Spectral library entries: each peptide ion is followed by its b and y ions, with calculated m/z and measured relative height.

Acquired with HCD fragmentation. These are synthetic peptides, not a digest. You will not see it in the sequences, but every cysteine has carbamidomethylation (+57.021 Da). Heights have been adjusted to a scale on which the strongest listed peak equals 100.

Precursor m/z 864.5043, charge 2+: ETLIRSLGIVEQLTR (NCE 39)
175.119;88 = y1
231.098;39 = b2
276.167;14 = y2
344.182;31 = b3
389.251;12 = y3
457.266;5 = b4
492.298;7 = b9++
517.309;59 = y4
541.832;3 = b10++
606.353;5 = b11++
613.367;26 = b5
636.375;7 = y11++
646.352;17 = y5
670.383;2 = b12++
692.917;8 = y12++
700.399;7 = b6
745.420;30 = y6
749.459;6 = y13++
799.983;71 = y14++
813.483;8 = b7
858.504;17 = y7
870.504;30 = b8
915.526;80 = y8
983.588;48 = b9
1028.610;36 = y9
1082.657;33 = b10
1115.642;100 = y10
1211.699;59 = b11
1339.758;24 = b12
1452.842;3 = b13
1553.890;7 = b14

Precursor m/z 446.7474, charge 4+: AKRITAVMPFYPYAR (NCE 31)
175.119;13 = y1
200.139;1 = b2
246.156;8 = y2
253.640;39 = y4++
321.208;1 = b6++
335.171;3 = y5++
356.240;1 = b3
370.742;13 = b7++
409.219;23 = y3
436.263;26 = b8++
469.325;1 = b4
484.789;22 = b9++
506.272;100 = y4
558.323;7 = b10++
570.372;1 = b5
639.855;1 = b11++
641.409;1 = b6
669.336;6 = y5
740.478;5 = b7
816.404;1 = y6
871.518;11 = b8
913.457;1 = y7
1115.639;1 = b10

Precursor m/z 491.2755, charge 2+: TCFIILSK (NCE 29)
147.113;7 = y1
234.145;26 = y2
262.086;53 = b2
347.229;29 = y3
360.736;1 = y6++
409.154;12 = b3
440.752;18 = y7++
460.313;27 = y4
522.238;7 = b4
573.397;30 = y5
635.322;3 = b5
720.465;100 = y6
748.406;1 = b6
880.496;14 = y7

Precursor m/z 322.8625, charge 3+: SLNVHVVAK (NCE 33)
147.113;100 = y1
159.113;2 = y3++
201.123;28 = b2
218.150;98 = y2
277.176;57 = y5++
315.166;5 = b3
317.218;85 = y3
326.711;13 = y6++
375.219;6 = b7++
383.732;9 = y7++
414.235;3 = b4
416.287;64 = y4
551.294;4 = b5
553.346;65 = y5
652.414;10 = y6
749.430;2 = b7
766.457;6 = y7

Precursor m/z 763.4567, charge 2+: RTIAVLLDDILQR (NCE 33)
175.119;52 = y1
258.156;3 = b2
303.178;6 = y2
371.240;3 = b3
416.262;6 = y3
442.277;5 = b4
529.346;100 = y4
541.346;11 = b5
644.373;69 = y5
654.430;11 = b6
759.400;9 = y6
767.514;6 = b7
872.484;7 = y7
882.541;59 = b8
985.568;15 = y8
997.568;92 = b9
1084.636;7 = y9
1110.652;18 = b10
1155.673;7 = y10
1223.736;15 = b11
1268.757;8 = y11
1351.794;20 = b12
1369.805;20 = y12